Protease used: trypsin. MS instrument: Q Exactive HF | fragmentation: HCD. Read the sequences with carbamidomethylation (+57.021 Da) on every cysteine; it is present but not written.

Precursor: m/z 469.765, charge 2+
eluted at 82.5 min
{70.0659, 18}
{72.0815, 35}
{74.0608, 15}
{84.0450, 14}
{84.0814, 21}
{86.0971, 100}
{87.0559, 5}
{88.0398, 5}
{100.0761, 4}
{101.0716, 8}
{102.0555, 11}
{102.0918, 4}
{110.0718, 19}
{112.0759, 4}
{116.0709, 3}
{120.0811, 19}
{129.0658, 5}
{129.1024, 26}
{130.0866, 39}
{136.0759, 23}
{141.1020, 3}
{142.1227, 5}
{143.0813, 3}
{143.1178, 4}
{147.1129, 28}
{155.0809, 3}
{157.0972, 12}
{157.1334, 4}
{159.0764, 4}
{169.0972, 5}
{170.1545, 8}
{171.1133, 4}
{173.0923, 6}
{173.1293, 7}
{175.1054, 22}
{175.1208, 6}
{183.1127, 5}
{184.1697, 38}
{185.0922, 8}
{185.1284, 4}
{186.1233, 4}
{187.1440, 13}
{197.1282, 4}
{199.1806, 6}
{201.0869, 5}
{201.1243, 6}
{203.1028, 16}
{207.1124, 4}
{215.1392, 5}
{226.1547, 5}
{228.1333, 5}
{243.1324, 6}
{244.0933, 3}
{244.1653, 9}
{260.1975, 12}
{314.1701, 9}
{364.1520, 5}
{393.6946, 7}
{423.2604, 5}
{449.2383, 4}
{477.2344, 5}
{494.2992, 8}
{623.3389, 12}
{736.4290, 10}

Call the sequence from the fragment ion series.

For precursor m/z 469.765 and charge 2+: neutral mass 937.515 Da.

y series | from C-terminus | start H2O + H+ (19.018):
y1 147.1129: +128.0951 = K
y2 260.1975: +113.0846 = L/I
y3 423.2604: +163.0629 = Y
y4 494.2992: +71.0388 = A
y5 623.3389: +129.0397 = E
y6 736.4290: +113.0901 = L/I
Taking the last y ion from MH+ leaves 202.09 = a mass that would fit A + M, or T + T

The steps fix <gap 202.09>LEAYLK, where a mass stands for residues that they leave open. Leu and Ile weigh the same, so both are written L.

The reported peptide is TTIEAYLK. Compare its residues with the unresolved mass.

TT weighs 202.095, for the gap of 202.09.
The whole peptide comes to 937.512 Da, against 937.515 measured.

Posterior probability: 0.99
Peak annotations: 74.06 [a1], 84.05 [immonium E-H2O], 84.08 [immonium K-NH3], 86.10 [immonium L/I], 102.06 [immonium E], 129.10 [y1-H2O], 130.09 [y1-NH3], 136.08 [immonium Y], 147.11 [y1], 173.09 [int(EA-CO)], 175.11 [a2], 185.09 [b2-H2O], 187.14 [int(TI-CO)], 197.13 [int(TI-H2O)], 201.09 [int(EA)], 203.10 [b2], 215.14 [int(TI)], 243.13 [int(IE)], 260.20 [y2], 314.17 [int(IEA)], 364.15 [int(EAY)], 423.26 [y3], 477.23 [int(IEAY)], 494.30 [y4], 623.34 [y5], 736.43 [y6]